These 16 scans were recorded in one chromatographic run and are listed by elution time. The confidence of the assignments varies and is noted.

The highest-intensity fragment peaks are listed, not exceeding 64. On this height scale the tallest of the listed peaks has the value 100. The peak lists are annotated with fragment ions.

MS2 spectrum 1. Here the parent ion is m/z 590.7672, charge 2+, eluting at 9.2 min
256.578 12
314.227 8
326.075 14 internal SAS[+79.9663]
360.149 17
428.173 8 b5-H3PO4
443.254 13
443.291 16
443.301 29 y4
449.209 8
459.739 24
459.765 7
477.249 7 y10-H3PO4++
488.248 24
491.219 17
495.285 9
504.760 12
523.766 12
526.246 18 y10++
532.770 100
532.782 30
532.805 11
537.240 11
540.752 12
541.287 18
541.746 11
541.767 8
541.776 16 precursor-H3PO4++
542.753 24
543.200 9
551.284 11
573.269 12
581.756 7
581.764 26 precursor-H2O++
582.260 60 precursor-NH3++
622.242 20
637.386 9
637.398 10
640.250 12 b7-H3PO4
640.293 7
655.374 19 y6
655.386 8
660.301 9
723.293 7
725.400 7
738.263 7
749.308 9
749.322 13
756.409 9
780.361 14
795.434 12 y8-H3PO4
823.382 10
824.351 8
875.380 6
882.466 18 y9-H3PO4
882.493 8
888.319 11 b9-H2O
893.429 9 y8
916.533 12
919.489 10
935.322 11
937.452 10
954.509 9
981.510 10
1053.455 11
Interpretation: EASAS[+79.9663]PDPAKK
Chance of being right: 90%
Alternative assignments: EAS[+79.9663]ASPDPAKK 10%
These differ only in where the modification sits.
Formula: C46H78N13O21P; Error: +2.2 ppm; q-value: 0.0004; Taxon: Homo sapiens

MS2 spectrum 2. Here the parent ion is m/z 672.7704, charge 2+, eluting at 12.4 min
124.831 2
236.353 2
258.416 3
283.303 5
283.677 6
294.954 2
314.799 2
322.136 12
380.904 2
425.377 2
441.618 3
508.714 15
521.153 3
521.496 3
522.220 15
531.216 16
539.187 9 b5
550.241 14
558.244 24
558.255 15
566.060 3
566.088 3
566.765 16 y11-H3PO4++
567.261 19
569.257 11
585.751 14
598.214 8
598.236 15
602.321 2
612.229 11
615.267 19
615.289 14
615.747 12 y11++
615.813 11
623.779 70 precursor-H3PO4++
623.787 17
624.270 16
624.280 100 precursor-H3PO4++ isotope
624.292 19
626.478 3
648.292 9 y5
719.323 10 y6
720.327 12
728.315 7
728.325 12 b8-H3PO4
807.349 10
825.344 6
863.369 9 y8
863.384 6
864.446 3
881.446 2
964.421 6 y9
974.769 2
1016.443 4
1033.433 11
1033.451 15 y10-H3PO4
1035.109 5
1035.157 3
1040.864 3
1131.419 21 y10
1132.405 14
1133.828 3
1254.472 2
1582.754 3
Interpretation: NVS[+79.9663]TGSAENEEK
Chance of being right: 99%
Formula: C49H82N15O27P; Error: +1.5 ppm; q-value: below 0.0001; Taxon: Homo sapiens

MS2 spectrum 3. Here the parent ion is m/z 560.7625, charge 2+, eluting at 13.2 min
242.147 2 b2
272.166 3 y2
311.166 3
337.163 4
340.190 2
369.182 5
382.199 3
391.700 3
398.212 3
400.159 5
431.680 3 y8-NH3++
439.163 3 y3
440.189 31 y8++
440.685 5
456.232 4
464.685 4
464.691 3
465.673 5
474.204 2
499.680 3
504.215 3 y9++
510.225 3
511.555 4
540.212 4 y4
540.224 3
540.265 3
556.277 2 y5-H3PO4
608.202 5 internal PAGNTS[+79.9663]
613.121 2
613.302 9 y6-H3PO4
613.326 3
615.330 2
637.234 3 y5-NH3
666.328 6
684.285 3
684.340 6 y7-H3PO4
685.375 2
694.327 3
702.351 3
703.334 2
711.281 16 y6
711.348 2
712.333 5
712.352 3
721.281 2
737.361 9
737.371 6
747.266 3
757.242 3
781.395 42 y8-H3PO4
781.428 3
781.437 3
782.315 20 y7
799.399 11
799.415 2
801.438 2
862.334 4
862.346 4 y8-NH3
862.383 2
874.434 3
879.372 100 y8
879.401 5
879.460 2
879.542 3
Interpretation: IQPAGNTS[+79.9663]PR
Chance of being right: 95%
Formula: C43H74N15O18P; Error: +2.7 ppm; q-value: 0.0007; Taxon: Homo sapiens

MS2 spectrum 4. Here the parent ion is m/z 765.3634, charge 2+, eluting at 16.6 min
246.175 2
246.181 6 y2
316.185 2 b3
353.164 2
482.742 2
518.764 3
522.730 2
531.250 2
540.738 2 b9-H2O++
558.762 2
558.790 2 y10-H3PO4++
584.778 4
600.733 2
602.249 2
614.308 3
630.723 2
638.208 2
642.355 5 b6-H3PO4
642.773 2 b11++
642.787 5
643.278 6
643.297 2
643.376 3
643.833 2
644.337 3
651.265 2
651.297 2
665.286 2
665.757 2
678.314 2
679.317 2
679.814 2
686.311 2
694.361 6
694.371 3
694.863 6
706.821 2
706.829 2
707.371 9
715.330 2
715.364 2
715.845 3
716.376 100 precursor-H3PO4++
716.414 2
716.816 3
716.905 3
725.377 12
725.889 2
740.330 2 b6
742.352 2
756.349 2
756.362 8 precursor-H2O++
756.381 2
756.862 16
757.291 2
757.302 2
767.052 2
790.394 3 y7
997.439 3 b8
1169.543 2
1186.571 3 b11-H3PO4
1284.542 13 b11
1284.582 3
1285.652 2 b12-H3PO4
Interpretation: TLTRTS[+79.9663]QETADVK
Chance of being right: 60%
Alternative assignments: TLTRT[+79.9663]SQETADVK 20%; other 20%
These differ only in where the modification sits.
Taxon: Homo sapiens

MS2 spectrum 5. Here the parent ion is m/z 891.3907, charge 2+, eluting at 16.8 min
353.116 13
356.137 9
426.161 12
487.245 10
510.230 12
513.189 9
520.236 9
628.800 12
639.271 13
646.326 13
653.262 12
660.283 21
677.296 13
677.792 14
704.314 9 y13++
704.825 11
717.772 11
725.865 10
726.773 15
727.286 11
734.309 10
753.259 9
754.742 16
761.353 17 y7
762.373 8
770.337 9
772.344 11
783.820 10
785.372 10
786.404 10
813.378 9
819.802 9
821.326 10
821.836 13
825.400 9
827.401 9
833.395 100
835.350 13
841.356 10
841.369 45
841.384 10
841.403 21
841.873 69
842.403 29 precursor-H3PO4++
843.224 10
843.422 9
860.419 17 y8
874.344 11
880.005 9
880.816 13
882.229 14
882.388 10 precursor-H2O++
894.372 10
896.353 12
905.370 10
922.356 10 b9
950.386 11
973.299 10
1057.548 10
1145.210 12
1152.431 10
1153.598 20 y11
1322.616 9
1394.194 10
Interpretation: SEASSS[+79.9663]PPVVTSSSHSR
Chance of being right: 45%
Alternative assignments: SEASS[+79.9663]SPPVVTSSSHSR 20%; S[+79.9663]EASSSPPVVTSSSHSR 15%; other 20%
These differ only in where the modification sits.
Taxon: Homo sapiens

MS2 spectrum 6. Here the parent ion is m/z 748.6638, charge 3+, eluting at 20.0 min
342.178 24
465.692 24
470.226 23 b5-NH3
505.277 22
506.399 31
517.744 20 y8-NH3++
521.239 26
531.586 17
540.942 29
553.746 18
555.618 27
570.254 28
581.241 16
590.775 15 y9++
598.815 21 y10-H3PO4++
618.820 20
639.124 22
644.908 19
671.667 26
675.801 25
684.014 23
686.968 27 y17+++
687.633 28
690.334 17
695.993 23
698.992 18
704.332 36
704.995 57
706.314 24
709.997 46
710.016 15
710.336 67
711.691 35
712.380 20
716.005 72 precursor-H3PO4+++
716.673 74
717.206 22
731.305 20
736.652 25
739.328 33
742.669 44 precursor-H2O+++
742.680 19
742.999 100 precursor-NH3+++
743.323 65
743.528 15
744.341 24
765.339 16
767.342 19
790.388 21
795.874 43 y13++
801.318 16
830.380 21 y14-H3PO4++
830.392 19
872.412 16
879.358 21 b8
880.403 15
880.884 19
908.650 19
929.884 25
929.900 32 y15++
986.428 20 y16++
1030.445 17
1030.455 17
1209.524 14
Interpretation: QGSITS[+79.9663]PQANEQSVT[+79.9663]PQRR
Chance of being right: 55%
Alternative assignments: QGSITS[+79.9663]PQANEQS[+79.9663]VTPQRR 30%; other 15%
These differ only in where the modification sits.
Taxon: Homo sapiens

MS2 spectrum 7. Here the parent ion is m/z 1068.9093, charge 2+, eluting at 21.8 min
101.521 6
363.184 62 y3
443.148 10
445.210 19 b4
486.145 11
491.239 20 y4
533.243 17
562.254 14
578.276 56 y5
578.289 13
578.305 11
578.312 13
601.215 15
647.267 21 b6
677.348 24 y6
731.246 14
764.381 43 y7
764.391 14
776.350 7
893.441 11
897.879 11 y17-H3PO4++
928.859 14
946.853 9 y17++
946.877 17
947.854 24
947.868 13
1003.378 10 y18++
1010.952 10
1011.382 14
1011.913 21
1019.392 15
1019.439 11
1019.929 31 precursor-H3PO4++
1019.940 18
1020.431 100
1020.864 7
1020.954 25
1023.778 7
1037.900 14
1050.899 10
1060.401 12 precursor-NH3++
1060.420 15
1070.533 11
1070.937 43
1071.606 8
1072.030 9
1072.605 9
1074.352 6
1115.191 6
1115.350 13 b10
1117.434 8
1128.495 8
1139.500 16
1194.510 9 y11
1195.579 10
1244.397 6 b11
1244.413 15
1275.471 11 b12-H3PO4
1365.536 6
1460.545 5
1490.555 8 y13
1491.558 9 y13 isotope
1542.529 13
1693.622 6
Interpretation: MLAESDES[+79.9663]GDEESVSQTDK
Chance of being right: 98%
Formula: C80H130N21O43PS; Error: -2.3 ppm; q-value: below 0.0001; Taxon: Homo sapiens

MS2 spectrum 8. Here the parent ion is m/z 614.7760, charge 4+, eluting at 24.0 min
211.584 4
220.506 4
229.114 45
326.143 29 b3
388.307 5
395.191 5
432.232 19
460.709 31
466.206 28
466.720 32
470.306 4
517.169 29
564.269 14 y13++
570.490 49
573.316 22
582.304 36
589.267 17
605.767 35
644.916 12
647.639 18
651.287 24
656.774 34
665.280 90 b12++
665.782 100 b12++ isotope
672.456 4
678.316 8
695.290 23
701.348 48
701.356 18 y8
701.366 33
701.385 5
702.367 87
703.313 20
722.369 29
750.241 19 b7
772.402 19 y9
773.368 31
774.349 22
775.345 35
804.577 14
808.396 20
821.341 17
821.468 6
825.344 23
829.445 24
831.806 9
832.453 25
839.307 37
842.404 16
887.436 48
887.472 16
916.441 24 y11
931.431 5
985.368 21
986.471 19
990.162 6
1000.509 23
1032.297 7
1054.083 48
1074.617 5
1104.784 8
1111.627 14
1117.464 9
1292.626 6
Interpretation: SHTS[+79.9663]EGAHLDITPNSGAAGNSAGPK
Chance of being right: 50%
Alternative assignments: S[+79.9663]HTSEGAHLDITPNSGAAGNSAGPK 25%; SHTSEGAHLDIT[+79.9663]PNSGAAGNSAGPK 10%
These differ only in where the modification sits.
Taxon: Homo sapiens

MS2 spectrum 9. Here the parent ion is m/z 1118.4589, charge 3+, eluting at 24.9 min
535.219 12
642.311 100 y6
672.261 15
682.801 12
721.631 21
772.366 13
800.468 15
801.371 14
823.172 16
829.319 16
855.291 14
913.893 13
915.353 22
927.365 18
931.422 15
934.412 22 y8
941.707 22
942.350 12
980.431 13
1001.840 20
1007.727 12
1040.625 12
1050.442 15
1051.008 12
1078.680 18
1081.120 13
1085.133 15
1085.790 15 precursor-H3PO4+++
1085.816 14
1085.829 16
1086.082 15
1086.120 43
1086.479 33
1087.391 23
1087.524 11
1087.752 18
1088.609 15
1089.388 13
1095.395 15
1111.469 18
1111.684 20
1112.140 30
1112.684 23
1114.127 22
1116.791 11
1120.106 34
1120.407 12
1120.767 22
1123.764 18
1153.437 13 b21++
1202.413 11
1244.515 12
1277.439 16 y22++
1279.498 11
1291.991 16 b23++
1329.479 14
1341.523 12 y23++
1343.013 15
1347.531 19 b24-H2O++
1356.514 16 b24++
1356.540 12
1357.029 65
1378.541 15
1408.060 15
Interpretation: ITETGAVKPTGEC[+57.0215]S[+79.9663]GEQS[+79.9663]PDTNYEPPGEDK
Chance of being right: 20%
Alternative assignments: ITETGAVKPTGEC[+57.0215]SGEQS[+79.9663]PDT[+79.9663]NYEPPGEDK 10%; ITETGAVKPT[+79.9663]GEC[+57.0215]SGEQS[+79.9663]PDTNYEPPGEDK 5%; ITET[+79.9663]GAVKPTGEC[+57.0215]SGEQS[+79.9663]PDTNYEPPGEDK 5%; other 60%
These differ only in where the modification sits.

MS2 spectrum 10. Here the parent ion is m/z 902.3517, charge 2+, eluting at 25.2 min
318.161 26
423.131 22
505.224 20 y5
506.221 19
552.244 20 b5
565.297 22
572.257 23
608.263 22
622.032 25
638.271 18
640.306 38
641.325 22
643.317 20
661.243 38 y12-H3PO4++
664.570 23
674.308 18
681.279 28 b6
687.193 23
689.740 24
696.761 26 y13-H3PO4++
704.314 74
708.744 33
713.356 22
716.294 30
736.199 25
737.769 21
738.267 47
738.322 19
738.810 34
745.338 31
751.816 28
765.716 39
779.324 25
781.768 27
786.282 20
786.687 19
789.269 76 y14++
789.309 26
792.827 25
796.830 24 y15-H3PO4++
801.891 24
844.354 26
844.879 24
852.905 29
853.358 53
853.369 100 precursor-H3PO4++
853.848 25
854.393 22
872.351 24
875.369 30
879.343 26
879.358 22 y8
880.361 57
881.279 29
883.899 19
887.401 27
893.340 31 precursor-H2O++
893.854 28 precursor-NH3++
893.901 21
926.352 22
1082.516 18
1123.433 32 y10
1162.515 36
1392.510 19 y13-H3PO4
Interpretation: LLSAS[+79.9663]EEDENMGGEDK
Chance of being right: 98%
Formula: C68H111N18O35PS; Error: -1.6 ppm; Taxon: Homo sapiens

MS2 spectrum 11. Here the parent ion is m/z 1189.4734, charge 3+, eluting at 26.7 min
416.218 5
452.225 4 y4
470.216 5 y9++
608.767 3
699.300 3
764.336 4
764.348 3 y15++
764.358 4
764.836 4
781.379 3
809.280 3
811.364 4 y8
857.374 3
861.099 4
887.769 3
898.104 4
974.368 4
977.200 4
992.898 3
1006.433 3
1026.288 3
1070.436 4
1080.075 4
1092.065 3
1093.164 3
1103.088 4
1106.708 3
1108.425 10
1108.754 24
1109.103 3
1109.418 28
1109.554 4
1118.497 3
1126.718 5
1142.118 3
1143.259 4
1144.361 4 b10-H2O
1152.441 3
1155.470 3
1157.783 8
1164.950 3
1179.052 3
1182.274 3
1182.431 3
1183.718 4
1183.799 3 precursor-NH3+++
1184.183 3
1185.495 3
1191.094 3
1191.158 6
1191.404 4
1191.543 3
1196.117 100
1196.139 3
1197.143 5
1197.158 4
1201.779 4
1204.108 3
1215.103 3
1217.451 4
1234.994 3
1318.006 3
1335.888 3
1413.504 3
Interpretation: [-17.0265]-QGGY[+79.9663]SQSNYNSPGSGQNYSGPPSSYQSSQGGYGR
Chance of being right: 15%
Alternative assignments: [-17.0265]-QGGYSQSNY[+79.9663]NSPGSGQNYSGPPSSYQSSQGGYGR 15%; [-17.0265]-QGGYSQSNYNSPGSGQNY[+79.9663]SGPPSSYQSSQGGYGR 10%; [-17.0265]-QGGYSQSNYNS[+79.9663]PGSGQNYSGPPSSYQSSQGGYGR 5%; other 55%
These differ only in where the modification sits.

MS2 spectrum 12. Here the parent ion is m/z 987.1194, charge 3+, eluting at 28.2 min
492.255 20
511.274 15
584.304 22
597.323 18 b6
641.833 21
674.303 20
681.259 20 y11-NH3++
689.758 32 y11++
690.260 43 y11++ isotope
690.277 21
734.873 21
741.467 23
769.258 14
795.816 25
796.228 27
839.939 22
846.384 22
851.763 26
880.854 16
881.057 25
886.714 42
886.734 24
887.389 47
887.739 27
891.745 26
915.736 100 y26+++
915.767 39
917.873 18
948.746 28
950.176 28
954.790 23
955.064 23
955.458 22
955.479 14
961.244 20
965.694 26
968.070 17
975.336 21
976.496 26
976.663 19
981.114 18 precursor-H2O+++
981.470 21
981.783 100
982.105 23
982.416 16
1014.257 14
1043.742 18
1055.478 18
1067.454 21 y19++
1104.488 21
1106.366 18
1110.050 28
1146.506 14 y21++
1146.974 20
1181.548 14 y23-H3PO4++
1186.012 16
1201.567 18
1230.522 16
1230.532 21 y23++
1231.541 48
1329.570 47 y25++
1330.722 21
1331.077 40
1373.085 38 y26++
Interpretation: TLSPTPASATAPTSQGIPTSDEES[+79.9663]T[+79.9663]PKK
Chance of being right: 25%
Alternative assignments: TLSPTPASATAPTSQGIPTS[+79.9663]DEEST[+79.9663]PKK 20%; TLSPTPASATAPTSQGIPTS[+79.9663]DEES[+79.9663]TPKK 15%; TLSPTPASATAPTSQGIPT[+79.9663]SDEEST[+79.9663]PKK 10%; other 30%
These differ only in where the modification sits.

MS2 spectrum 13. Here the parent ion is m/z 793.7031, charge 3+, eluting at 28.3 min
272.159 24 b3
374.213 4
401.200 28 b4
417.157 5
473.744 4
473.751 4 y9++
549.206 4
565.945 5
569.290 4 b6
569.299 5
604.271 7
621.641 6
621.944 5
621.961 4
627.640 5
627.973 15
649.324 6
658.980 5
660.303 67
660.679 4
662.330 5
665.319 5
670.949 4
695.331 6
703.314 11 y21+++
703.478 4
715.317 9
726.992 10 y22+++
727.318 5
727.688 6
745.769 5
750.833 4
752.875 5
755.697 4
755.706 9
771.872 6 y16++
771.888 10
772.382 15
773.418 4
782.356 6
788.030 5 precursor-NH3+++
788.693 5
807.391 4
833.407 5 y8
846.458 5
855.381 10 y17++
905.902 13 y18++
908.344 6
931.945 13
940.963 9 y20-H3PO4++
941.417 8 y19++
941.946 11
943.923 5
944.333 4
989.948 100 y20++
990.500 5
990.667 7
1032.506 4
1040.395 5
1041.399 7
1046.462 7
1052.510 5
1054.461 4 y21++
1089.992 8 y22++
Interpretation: SLAEPATS[+79.9663]PGGNAEALATEGGDKR
Chance of being right: 85%
Alternative assignments: other 15%
Formula: C94H156N29O41P; Error: +5.2 ppm; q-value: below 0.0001; Taxon: Homo sapiens

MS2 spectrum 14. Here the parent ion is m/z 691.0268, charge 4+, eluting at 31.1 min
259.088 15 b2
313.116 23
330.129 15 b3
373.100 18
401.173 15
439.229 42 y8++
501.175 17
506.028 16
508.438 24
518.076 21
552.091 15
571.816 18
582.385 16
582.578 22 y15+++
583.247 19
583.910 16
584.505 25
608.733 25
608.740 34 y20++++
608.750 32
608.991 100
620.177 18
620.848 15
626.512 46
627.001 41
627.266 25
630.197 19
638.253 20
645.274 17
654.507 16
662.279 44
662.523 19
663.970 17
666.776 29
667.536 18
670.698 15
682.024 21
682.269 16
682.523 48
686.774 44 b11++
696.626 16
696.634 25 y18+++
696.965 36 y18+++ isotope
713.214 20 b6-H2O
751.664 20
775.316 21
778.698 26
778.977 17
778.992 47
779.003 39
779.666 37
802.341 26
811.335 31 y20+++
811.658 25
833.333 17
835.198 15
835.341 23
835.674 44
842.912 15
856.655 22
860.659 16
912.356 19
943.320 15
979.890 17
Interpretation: EEATY[+79.9663]GVWAERDS[+79.9663]DDERPSFGGK
Chance of being right: 35%
Alternative assignments: EEAT[+79.9663]YGVWAERDS[+79.9663]DDERPSFGGK 30%; EEAT[+79.9663]Y[+79.9663]GVWAERDSDDERPSFGGK 20%; other 15%
These differ only in where the modification sits.

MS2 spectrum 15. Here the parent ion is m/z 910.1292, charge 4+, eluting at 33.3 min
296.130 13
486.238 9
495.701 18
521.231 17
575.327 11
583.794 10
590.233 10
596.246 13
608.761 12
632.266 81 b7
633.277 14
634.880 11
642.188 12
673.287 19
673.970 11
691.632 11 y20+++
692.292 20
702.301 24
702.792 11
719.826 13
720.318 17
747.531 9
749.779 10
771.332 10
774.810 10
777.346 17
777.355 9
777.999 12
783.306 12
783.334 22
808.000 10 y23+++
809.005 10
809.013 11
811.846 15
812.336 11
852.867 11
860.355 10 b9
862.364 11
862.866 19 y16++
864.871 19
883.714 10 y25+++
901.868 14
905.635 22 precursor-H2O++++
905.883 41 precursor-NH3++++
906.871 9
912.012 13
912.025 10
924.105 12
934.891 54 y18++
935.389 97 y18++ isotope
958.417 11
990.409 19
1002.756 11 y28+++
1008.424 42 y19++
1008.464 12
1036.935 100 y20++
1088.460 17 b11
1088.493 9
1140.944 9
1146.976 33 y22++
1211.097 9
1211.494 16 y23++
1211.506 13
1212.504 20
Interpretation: QGSGSSQPMEVQEGYGFGSGDDPY[+79.9663]SSAEPHVSGVK
Chance of being right: 90%
Formula: C150H222N41O61PS; Error: -3.1 ppm; Taxon: Homo sapiens

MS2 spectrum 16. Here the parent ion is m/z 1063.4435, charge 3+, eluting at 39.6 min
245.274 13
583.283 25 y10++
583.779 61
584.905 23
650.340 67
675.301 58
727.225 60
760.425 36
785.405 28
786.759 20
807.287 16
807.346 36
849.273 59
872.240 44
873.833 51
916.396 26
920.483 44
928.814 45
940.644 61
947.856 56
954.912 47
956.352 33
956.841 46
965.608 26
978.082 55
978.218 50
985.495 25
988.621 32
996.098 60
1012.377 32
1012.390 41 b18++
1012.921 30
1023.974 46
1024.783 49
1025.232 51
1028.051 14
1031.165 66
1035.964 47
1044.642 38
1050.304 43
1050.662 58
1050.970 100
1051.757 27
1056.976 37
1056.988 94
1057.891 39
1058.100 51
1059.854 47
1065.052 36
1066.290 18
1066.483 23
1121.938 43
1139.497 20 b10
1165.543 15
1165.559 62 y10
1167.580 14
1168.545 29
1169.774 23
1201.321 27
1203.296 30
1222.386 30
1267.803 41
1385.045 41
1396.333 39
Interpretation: VLSGNC[+57.0215]NHQEGTS[+79.9663]SDDELPSAEMIDFQK
Chance of being right: 20%
Alternative assignments: VLSGNC[+57.0215]NHQEGTSS[+79.9663]DDELPSAEMIDFQK 20%; VLSGNC[+57.0215]NHQEGT[+79.9663]SSDDELPSAEMIDFQK 10%; VLS[+79.9663]GNC[+57.0215]NHQEGTSSDDELPSAEMIDFQK 5%; other 45%
These differ only in where the modification sits.

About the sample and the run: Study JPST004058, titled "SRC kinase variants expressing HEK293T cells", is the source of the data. The biological source of the sample is Homo sapiens. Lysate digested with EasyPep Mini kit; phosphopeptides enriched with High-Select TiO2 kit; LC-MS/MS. The protease here was trypsin.